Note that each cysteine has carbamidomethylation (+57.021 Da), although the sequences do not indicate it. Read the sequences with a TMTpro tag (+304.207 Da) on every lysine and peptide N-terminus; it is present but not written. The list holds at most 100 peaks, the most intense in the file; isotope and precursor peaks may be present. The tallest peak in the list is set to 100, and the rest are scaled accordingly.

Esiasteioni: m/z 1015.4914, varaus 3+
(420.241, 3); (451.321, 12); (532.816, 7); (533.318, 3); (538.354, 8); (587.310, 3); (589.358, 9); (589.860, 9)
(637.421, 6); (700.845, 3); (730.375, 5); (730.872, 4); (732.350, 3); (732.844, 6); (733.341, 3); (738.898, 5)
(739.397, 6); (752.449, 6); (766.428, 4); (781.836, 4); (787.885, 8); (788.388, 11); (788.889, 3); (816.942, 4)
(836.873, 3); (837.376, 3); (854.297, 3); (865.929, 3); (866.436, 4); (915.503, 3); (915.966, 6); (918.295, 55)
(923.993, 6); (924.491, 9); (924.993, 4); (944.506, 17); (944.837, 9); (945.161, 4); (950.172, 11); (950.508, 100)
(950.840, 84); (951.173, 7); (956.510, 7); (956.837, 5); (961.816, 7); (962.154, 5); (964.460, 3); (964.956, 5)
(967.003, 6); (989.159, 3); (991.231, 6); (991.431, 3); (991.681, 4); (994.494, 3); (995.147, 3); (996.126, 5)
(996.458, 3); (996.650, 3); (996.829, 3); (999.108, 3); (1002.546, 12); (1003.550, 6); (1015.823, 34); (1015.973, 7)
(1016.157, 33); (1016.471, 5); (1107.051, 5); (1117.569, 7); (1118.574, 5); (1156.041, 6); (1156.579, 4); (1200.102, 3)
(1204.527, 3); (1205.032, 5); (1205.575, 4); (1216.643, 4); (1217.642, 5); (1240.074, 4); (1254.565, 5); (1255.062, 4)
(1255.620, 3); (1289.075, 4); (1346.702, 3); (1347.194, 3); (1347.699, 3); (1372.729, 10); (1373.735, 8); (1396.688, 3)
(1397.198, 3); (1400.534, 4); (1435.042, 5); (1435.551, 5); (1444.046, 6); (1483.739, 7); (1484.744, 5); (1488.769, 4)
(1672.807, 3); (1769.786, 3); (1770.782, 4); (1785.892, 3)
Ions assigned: y1 +K (451.321), y2 +S (538.354), y3 +V (637.421), y4 +D (752.449), y5 +Y (915.503), y6 +S (1002.546), y7 +D (1117.569), y8 +V (1216.643), y10 +GV (1372.729), y13 +S[+79.9663]DD (1769.786), b1 +D (420.241), b8 2+ (836.873), b11 2+ +GVV (964.460), b15 2+ (1204.527), y16-NH3 2+ (1240.074), b4-H3PO4 2+ (532.816), b5-H3PO4 2+ (589.358), b7-H3PO4 2+ (730.375), b8-H3PO4 2+ (787.885), b10-H3PO4 2+ (865.929), b17-NH3 2+ (1289.075), b4-H3PO4 2+ isotope (533.318), b5-H3PO4 2+ isotope (589.860), b7-H3PO4 2+ isotope (730.872), b8-H3PO4 2+ isotope (788.388), b8-H3PO4 2+ 2nd isotope (788.889), b8 2+ isotope (837.376), b10-H3PO4 2+ isotope (866.436), b11 2+ isotope (964.956), y6 isotope (1003.550), y7 isotope (1118.574), b15 2+ isotope (1205.032), y8 isotope (1217.642), y10 isotope (1373.735), y13 isotope (1770.782)
Candidates:
- DEKT[+79.9663]IS[+79.9663]DDGVVDSYDVSK - 0.99
Elemental formula: C106[13C]21H207N23[15N]6O51P2 | Matched intensity: 25% | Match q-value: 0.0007 | From protein: Mannose-6-phosphate isomerase, putative (PF3D7_0801800, Q8IAL6) | Residues: 603-620 | Observed mass: 3043.452 Da | Residues whose order the peaks leave open: E2-I5, S6-D8, G9-V10

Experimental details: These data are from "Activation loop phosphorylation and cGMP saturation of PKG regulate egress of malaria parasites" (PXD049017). The sample under study is from Plasmodium falciparum 3D7. Experimental condition: strain: 3D7; material: schizonts; treatment: compound 2 for 2 h then washout for 15 min; extract: phosphopeptides (SMOAC TiO2 and Fe-NTA), high pH reversed-phase fraction; tmt mix: PKG-GFP control, pkg T695A and pkg T695E lines (rapamycin treated), 3 biological x 2 technical replicates; fraction: 4. Cleavage enzyme: trypsin. Instrument: Orbitrap Eclipse (fragmentation by CID).